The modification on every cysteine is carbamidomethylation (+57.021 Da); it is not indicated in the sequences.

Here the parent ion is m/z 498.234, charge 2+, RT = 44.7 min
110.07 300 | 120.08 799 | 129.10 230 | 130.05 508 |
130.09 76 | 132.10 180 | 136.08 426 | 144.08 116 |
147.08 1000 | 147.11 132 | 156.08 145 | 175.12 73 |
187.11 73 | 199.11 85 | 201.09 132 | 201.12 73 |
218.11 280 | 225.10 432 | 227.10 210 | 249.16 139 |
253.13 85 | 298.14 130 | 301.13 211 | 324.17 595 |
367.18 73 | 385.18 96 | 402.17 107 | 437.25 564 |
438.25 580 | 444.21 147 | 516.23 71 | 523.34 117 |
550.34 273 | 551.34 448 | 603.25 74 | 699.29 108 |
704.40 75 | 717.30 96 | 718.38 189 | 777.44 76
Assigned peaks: 120.08 is immonium F; 136.08 is immonium Y; 110.07 is immonium H; 301.13 is b2; 132.10 is y1; 699.29 is b6-H2O; 402.17 is b3; 717.30 is b6; 603.25 is b5; 516.23 is b4
Candidates, best first:
  YHTNSNFL | strong, 85%
  anything else | very weak, 15%
PTMs: none
Elemental formula: C45H62N12O14
Theoretical neutral mass: 994.4508 Da
Share of listed intensity explained: 25%
Bond coverage: 6 of 7
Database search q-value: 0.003
From protein: Intelectin-1 isoform X1 (itln1, A0AC58JFF1)
Measured neutral mass: 994.453 Da

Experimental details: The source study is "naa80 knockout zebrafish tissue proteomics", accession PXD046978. The analysed material came from Danio rerio. Tissue lysis in NP-40 buffer, reduction/alkylation, protein aggregation capture on magnetic beads, trypsin/LysC digestion, C18 desalting; nanoLC 50 cm C18, 195 min gradient, Orbitrap Exploris 480 DDA Top15 HCD. Sample details: material: gut; genotype: wild type. The protein sample was treated with trypsin for digestion. MS instrument: Orbitrap Exploris 480 | fragmentation: HCD.